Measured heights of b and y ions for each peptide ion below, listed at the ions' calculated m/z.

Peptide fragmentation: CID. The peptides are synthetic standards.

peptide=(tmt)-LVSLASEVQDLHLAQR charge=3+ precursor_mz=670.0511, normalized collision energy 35
244.153	6	y4(2+)
303.178	9	y2
312.682	21	y5(2+)
343.254	15	b1
369.224	17	y6(2+)
374.215	45	y3
426.738	9	y7(2+)
442.323	11	b2
487.299	74	y4
490.767	9	y8(2+)
529.355	18	b3
540.301	27	y9(2+)
604.823	8	y10(2+)
624.358	100	y5
642.439	43	b4
648.339	17	y11(2+)
683.857	3	y12(2+)
713.476	62	b5
737.442	38	y6
740.399	3	y13(2+)
761.427	74	b12(2+)
783.915	11	y14(2+)
800.508	25	b6
817.969	46	b13(2+)
833.450	6	y15(2+)
852.469	69	y7
853.488	59	b14(2+)
917.517	27	b15(2+)
929.551	85	b7
980.527	64	y8
1028.619	27	b8
1079.596	15	y9
1156.677	6	b9
1208.638	3	y10
1271.704	18	b10
1295.670	3	y11
1366.707	2	y12
1384.788	15	b11

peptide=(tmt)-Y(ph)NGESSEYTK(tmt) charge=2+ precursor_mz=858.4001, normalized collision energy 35
376.276	73	y1
428.734	3	y5(2+)
472.250	2	y6(2+)
473.200	29	b1
477.323	31	y2
536.772	1	y7(2+)
565.282	4	y8(2+)
587.243	23	b2
622.304	12	y9(2+)
640.387	76	y3
644.264	14	b3
769.429	30	y4
773.307	100	b4
943.493	56	y6
947.371	7	b6
1072.536	12	y7
1076.413	27	b7
1129.557	22	y8
1239.477	25	b8
1243.600	27	y9
1340.525	9	b9

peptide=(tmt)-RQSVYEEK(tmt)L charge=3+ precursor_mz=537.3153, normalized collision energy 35
193.639	2	b1(2+)
257.669	7	b2(2+)
301.185	20	b3(2+)
309.705	8	y3(2+)
350.719	15	b4(2+)
374.226	2	y4(2+)
386.271	13	b1
432.250	32	b5(2+)
455.758	8	y5(2+)
489.360	63	y2
496.772	100	b6(2+)
505.292	37	y6(2+)
514.330	23	b2
548.808	3	y7(2+)
561.293	58	b7(2+)
601.362	8	b3
612.837	2	y8(2+)
618.402	70	y3
700.430	12	b4
739.922	5	b8(2+)
747.445	45	y4
863.494	7	b5
910.508	25	y5
992.536	5	b6
1009.577	3	y6
1096.609	3	y7
1121.579	3	b7

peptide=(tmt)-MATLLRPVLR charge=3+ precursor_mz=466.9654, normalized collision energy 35
175.119	19	y1
242.666	7	y4(2+)
288.203	3	y2
320.716	1	y5(2+)
361.211	4	b1
377.258	5	y6(2+)
387.271	3	y3
432.248	7	b2
433.800	7	y7(2+)
458.286	50	b6(2+)
484.324	64	y4
506.812	2	b7(2+)
519.843	7	y9(2+)
533.295	21	b3
556.347	26	b8(2+)
612.889	100	b9(2+)
646.380	29	b4
759.464	7	b5

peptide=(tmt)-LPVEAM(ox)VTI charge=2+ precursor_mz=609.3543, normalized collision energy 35
233.150	43	y2
332.218	11	y3
343.254	20	b1
479.253	26	y4
539.375	23	b3
550.291	9	y5
668.418	11	b4
679.333	11	y6
739.455	17	b5
875.454	17	y8
886.491	49	b6
985.559	100	b7

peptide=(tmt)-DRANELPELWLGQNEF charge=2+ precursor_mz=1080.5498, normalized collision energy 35
345.197	6	b1
409.172	2	y3
501.298	3	b2
537.230	2	y4
572.335	2	b3
577.804	14	b8(2+)
594.252	3	y5
634.346	13	b9(2+)
686.378	13	b4
707.336	12	y6
727.385	21	b10(2+)
783.927	17	b11(2+)
812.438	10	b12(2+)
815.421	59	b5
876.468	23	b13(2+)
893.415	15	y7
928.505	98	b6
933.489	25	b14(2+)
998.010	100	b15(2+)
1006.499	14	y8
1025.558	5	b7
1154.600	51	b8
1232.595	42	y10
1267.684	55	b9
1345.679	8	y11
1453.764	44	b10
1566.848	35	b11
1623.869	10	b12
1751.928	6	b13
1815.902	10	y15

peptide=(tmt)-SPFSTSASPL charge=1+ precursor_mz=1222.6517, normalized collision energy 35
561.323	4	b3
648.355	5	b4
749.403	9	b5
836.435	13	b6
906.457	10	y9
907.472	35	b7
994.504	100	b8
1091.557	6	b9

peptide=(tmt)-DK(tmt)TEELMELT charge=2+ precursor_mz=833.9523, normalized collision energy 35
345.197	4	b1
531.298	8	b5(2+)
587.840	14	b6(2+)
653.360	17	b7(2+)
717.881	100	b8(2+)
774.423	53	b9(2+)
803.503	12	b3
932.545	2	b4
1061.588	2	b5
1174.672	2	b6
1305.712	3	b7
1322.708	3	y9

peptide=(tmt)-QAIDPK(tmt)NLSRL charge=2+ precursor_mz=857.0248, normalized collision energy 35
358.229	5	b1
429.266	5	b2
528.840	18	y7(2+)
542.350	5	b3
657.377	93	b4
678.414	1	y10(2+)
791.477	14	b10(2+)
1056.673	100	y7
1171.700	3	y8
1284.784	1	y9
1355.821	3	y10

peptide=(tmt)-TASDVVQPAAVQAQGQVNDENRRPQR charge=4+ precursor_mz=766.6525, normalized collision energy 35
400.230	1	y3
402.255	9	b2
413.741	2	y6(2+)
478.263	7	y7(2+)
556.616	1	y14(3+)
604.314	23	b4
632.325	4	y16(3+)
642.332	1	y10(2+)
656.004	4	y17(3+)
679.683	1	y18(3+)
703.382	51	b5
706.361	11	y11(2+)
712.432	55	y5
734.872	10	y12(2+)
754.720	9	y20(3+)
798.901	5	y13(2+)
802.451	25	b6
826.475	3	y6
834.420	10	y14(2+)
898.449	5	y15(2+)
930.509	36	b7
947.983	15	y16(2+)
955.518	2	y7
1019.020	8	y18(2+)
1067.547	100	y19(2+)
1070.545	2	y8
1098.599	1	b9
1131.576	7	y20(2+)
1169.636	1	b10
1181.110	2	y21(2+)

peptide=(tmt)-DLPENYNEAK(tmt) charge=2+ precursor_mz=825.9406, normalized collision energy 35
345.197	54	b1
376.276	12	y1
447.313	23	y2
458.281	34	b2
555.334	4	b3
576.355	7	y3
597.304	3	y8(2+)
653.846	3	y9(2+)
684.377	16	b4
690.398	13	y4
798.419	10	b5
853.462	13	y5
961.483	10	b6
967.505	24	y6
1075.526	7	b7
1096.547	5	y7
1193.600	100	y8
1204.568	20	b8
1275.605	12	b9
1306.684	26	y9

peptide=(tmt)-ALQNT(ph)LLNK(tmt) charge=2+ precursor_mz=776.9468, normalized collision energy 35
301.207	15	b1
376.276	39	y1
414.291	18	b2
490.319	38	y2
542.350	23	b3
570.305	1	y7(2+)
603.403	41	y3
626.847	2	y8(2+)
656.393	21	b4
716.487	100	y4
837.407	3	b5
897.501	4	y5
950.491	3	b6
1011.544	9	y6
1063.575	22	b7
1177.618	18	b8
1252.686	7	y8

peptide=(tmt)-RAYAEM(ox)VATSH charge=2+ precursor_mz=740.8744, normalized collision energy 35
344.156	25	y3
415.194	25	y4
569.300	50	b8(2+)
619.824	75	b9(2+)
663.340	100	b10(2+)
691.409	50	b4
820.451	50	b5
1066.555	25	b7
1137.592	50	b8
1238.640	50	b9
1325.672	75	b10